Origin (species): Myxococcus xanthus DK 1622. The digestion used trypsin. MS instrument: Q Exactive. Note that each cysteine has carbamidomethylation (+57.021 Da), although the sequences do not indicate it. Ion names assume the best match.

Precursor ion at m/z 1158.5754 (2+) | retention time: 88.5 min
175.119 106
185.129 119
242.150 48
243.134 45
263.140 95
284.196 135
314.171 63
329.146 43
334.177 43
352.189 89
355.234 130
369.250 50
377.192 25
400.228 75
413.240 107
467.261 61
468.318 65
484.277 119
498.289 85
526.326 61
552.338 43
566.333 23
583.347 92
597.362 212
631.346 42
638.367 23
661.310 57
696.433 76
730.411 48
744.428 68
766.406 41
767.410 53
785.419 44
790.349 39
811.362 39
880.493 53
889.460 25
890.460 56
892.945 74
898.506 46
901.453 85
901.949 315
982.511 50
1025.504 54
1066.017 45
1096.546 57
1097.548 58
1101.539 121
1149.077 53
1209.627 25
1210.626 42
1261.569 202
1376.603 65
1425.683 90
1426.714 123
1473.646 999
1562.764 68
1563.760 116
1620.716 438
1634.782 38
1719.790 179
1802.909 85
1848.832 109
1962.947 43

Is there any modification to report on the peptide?
The answer is no.

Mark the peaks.
175.119  y1
400.228  y3
661.310  y5
790.349  y6
1101.539  y9
1261.569  y10
1376.603  y11
1473.646  y12
1620.716  y13
1719.790  y14
1848.832  y15
185.129  b2
284.196  b3
355.234  b4
468.318  b5
597.362  b6
696.433  b7
242.150  internal-AVA
243.134  internal-LE
314.171  internal-ALE
413.240  internal-VALE

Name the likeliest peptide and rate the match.
LAVALEVFPDCPTLECTPQR (near certain, 99%)

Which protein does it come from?
Peptidase, S9C (Acylaminoacyl-peptidase) subfamily (MXAN_6601, Q1CY03), residues 193 to 212.

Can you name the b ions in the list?
b2, b3, b4, b5, b6 and b7.

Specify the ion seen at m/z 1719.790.
For m/z 1719.790, the assignment is y14: the last 14 residues (VFPDCPTLECTPQR), charge 1+.

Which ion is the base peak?
That peak, m/z 1473.646, is y12: the last 12 residues (PDCPTLECTPQR), charge 1+.